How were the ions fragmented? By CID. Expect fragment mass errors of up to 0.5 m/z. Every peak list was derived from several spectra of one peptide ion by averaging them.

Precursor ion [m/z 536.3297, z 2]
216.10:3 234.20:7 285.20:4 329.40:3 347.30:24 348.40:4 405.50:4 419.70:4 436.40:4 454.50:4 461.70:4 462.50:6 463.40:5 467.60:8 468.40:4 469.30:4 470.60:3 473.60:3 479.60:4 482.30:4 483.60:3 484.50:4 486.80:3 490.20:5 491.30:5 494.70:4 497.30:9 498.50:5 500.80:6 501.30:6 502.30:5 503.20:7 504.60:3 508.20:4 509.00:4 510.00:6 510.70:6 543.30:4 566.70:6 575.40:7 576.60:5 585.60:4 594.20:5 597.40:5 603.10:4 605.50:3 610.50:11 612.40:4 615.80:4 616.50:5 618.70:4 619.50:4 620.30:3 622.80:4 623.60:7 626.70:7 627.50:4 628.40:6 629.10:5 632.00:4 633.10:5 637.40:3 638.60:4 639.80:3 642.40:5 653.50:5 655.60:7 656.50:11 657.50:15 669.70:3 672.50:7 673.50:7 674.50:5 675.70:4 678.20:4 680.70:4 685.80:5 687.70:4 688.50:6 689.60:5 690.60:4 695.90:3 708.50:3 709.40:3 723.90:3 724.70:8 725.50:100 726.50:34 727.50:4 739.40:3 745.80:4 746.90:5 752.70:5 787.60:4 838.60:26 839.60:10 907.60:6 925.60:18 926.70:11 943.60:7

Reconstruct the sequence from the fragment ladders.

The uncharged mass of the precursor at m/z 536.3297 (2+) is 1070.645 Da.

Series: y; read from: C-terminus; start: water plus a proton (19.018):
y2 234.20: +215.18 = tentatively K/Q + S, or N + T, order unknown
y3 347.30: +113.10 = L/I
y5 575.40: +228.10 = tentatively D + L/I, or E + V, or M + P, or N + N, order unknown
y7 787.60: +212.20 = tentatively D + P, or L/I + V, order unknown
y8 943.60: +156.00 = R
Gap from the last y ion to MH+: 128.05 = tentatively K/Q, or A + G, order unknown

From the N-terminus, the b series, with one proton (1.007) as its origin:
b(n) 285.20: +284.19 = tentatively F + H, or H + M(+15.99), or K/Q + R, order unknown
b(n) 497.30: +212.10 = tentatively D + P, or L/I + V, order unknown
b(n) 610.50: +113.20 = L/I
b(n) 725.50: +115.00 = D
b(n) 838.60: +113.10 = L/I
b(n) 925.60: +87.00 = S
Mass difference, last b ion to MH+ minus H2O: 128.04 = K/Q

That gives <128.05>R<212.10>LDLS(K/Q); these steps do not settle the rest. Each L may be isoleucine.

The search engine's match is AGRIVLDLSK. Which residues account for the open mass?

128.05 = AG (calculated 128.059)
212.10 = IV (calculated 212.152)
Calculated mass 1070.645 Da; observed 1070.645 Da.

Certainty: confident, 99%
Assigned peaks:
234.20: y2
347.30: y3
575.40: y5
787.60: y7
943.60: y8
285.20: b3
497.30: b5
610.50: b6
725.50: b7
838.60: b8
925.60: b9
656.50: y6-H2O
657.50: y6-NH3
708.50: b7-NH3
907.60: b9-H2O
726.50: b7 M+1
839.60: b8 M+1
926.70: b9 M+1